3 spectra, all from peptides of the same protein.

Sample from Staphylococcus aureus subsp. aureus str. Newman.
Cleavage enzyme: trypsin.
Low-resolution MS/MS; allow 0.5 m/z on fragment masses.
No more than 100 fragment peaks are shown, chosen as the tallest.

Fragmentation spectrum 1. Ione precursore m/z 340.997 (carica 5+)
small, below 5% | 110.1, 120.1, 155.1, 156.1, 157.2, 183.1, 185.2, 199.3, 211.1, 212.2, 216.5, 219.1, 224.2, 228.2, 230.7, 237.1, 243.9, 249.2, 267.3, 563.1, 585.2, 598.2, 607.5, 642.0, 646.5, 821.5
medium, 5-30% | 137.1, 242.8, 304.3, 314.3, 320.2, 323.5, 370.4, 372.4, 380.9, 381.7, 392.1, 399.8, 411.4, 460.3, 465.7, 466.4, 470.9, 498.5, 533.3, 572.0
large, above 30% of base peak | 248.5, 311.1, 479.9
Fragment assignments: {"y1 +K[Label:13C(6)15N(2)]": 155.1, "y4 +IQH": 533.3, "y4²⁺": 267.3, "y6²⁺ +PL": 372.4, "y8²⁺ +DH": 498.5, "y9²⁺ +F": 572.0, "y9³⁺": 381.7, "b3 +SK[Label:13C(6)15N(2)]V": 323.5, "b4 +H": 460.3, "b4²⁺": 230.7, "b7 +VFD": 821.5, "b7²⁺": 411.4, "b8²⁺ +H": 479.9, "b8³⁺": 320.2, "b10²⁺ +PL": 585.2, "y1-H2O": 137.1, "b8-H2O²⁺ or b12³⁺": 470.9, "imm. H": 110.1}
Proposed peptides: {"SK[Label:13C(6)15N(2)]VHVFDHPLIQHK[Label:13C(6)15N(2)]": 0.99}

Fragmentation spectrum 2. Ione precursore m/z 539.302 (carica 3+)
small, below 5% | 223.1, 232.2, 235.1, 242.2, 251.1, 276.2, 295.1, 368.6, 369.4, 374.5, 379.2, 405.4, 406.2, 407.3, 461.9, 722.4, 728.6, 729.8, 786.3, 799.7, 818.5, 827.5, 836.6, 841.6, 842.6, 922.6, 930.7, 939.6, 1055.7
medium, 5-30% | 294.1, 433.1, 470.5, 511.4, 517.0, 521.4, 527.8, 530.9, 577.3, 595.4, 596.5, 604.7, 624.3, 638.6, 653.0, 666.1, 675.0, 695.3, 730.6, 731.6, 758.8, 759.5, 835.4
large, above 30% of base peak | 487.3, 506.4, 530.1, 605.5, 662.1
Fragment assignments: {"y3 +TLK[Label:13C(6)15N(2)]": 369.4, "y5 +PE": 595.4, "y10²⁺": 605.5, "y11²⁺ +I": 662.1, "y12²⁺ +H": 730.6, "y12³⁺": 487.3, "y13²⁺ +G": 758.8, "y13³⁺": 506.4, "b3 +VGH": 294.1, "b4 +I": 407.3, "b11²⁺": 624.3, "b12²⁺ +T": 675.0, "y2-NH3": 251.1, "b3-H2O": 276.2, "b9²⁺ or y8-H2O²⁺": 511.4, "y5 iso1": 596.5}
Proposed peptides: {"VGHIGLYR[Label:13C(6)15N(4)]DPETLK[Label:13C(6)15N(2)]": 0.99}

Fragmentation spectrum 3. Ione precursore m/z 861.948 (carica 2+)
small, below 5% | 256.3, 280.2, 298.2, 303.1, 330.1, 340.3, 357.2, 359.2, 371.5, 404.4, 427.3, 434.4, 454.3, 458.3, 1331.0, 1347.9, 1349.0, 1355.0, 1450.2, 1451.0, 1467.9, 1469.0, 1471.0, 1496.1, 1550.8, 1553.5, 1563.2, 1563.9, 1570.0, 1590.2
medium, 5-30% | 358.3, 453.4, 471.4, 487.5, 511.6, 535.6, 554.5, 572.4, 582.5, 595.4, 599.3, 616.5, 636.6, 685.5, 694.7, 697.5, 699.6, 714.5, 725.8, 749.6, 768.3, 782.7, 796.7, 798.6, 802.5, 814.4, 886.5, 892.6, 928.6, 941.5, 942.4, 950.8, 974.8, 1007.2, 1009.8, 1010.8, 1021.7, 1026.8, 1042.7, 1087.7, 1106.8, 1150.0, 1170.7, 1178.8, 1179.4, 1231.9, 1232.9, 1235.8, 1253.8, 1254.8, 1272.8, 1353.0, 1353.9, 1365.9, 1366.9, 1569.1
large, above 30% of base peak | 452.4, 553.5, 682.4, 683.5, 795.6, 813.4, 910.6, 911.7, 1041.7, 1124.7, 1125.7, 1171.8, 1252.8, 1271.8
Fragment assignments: {"y2 +TK[Label:13C(6)15N(2)]": 256.3, "y4 +PV": 452.4, "y5 +T": 553.5, "y6 +E": 682.4, "y7 +I": 795.6, "y8 +D": 910.6, "y9 +V": 1009.8, "y10 +D": 1124.7, "y11 +Q": 1252.8, "y12 +L": 1365.9, "b3 +DLE": 358.3, "b4 +L": 471.4, "b6 +QD": 714.5, "b8 +VD": 928.6, "b9 +I": 1041.7, "b10 +E": 1170.7, "b11 +T": 1271.8, "b13 +PV": 1467.9, "y4-H2O": 434.4, "y8-H2O": 892.6, "y10-H2O": 1106.8, "y11-NH3": 1235.8, "y12-H2O": 1347.9, "b3-H2O": 340.3, "b5-NH3": 582.5, "b6-NH3": 697.5, "b13-NH3": 1451.0, "b3 iso1": 359.2, "y5 iso1": 554.5, "y7 iso1": 796.7, "y8 iso1": 911.7, "y9 iso1": 1010.8, "b9 iso1": 1042.7, "y10 iso1": 1125.7, "y11 iso1": 1253.8, "b11 iso1": 1272.8, "y12-H2O iso1": 1349.0, "y12 iso1": 1366.9}
Proposed peptides: {"DLELQDVDIETPVTK[Label:13C(6)15N(2)]": 0.99}

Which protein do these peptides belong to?
Uracil phosphoribosyltransferase (upp, A6QIV6).

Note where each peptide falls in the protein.
SKVHVFDHPLIQHK (2-15), DLELQDVDIETPVTK (47-61), VGHIGLYRDPETLK (97-110).

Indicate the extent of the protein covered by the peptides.
43 of 209 residues, which is 21%.